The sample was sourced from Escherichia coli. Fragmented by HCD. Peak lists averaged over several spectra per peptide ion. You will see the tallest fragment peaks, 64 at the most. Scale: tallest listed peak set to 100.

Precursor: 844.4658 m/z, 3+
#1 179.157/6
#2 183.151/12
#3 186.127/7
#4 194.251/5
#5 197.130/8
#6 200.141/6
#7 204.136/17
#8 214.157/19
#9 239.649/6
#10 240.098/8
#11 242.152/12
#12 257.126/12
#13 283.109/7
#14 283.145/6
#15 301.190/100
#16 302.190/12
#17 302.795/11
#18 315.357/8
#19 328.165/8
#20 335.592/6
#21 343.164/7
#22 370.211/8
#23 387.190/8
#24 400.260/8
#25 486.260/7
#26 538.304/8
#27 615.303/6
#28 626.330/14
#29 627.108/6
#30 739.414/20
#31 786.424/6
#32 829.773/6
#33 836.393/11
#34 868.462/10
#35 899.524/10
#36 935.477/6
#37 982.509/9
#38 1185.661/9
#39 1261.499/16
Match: (+57.02)-AIQQQIENPLAQQILSGELVPGK (prob. 99%)
Cleavages seen: 10 of 22
Protein: Chaperone protein ClpB (clpB, P63284)
Location: 820-842
Peak annotations:
y2-H2O 186.127
int. VP 197.130
y2 204.136
a2 214.157
b2 242.152
int. QQ 257.126
y3 301.190
y3 isotope 302.190
int. AQQ 328.165
b3 370.211
int. LSGE 387.190
y4 400.260
int. PLAQQ 538.304
b5 626.330
b6 739.414
b7 868.462
y9 899.524
b8 982.509